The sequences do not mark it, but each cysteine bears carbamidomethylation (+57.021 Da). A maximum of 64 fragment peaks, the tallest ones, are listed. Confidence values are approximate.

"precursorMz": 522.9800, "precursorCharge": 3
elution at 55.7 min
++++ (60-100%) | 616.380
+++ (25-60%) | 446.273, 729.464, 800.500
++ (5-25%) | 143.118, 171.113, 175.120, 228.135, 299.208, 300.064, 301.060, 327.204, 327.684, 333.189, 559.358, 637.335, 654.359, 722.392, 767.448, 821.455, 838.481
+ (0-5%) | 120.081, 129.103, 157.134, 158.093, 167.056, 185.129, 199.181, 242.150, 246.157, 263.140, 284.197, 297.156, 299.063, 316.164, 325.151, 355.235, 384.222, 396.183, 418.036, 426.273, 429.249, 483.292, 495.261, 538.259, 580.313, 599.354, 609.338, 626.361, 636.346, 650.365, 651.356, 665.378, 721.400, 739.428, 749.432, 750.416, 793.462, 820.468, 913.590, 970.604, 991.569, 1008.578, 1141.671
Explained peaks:
143.118 → a2
157.134 → int LA-28
158.093 → y1-17
171.113 → b2
175.120 → y1
185.129 → int LA
228.135 → b3
242.150 → int GLA
246.157 → y2
284.197 → int LGI
299.208 → a4
316.164 → y3-17
327.204 → b4
333.189 → y3
355.235 → int GLAL
426.273 → b5
429.249 → y4-17
446.273 → y4
483.292 → b6
559.358 → y5
580.313 → b7-17
599.354 → y6-17
616.380 → y6
626.361 → a8
636.346 → b8-18
637.335 → b8-17
654.359 → b8
729.464 → y7
749.432 → b9-18
750.416 → b9-17
767.448 → b9
800.500 → y8
820.468 → b10-18
821.455 → b10-17
838.481 → b10
913.590 → y9
970.604 → y10
991.569 → b12-17
1008.578 → b12
1141.671 → y12
Leading candidate: VAGVVGNGLALGILSAR
Confidence: 0.90
Molecular formula: C69H123N21O20; Calculated mass: 1565.9253 Da; Intensity explained: 83%; Bonds covered: 15 of 16; Observed mass: 1565.918 Da; Stretches of unproven order: V1-A2

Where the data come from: Sample source (organism): Homo sapiens. Fragmentation method: HCD.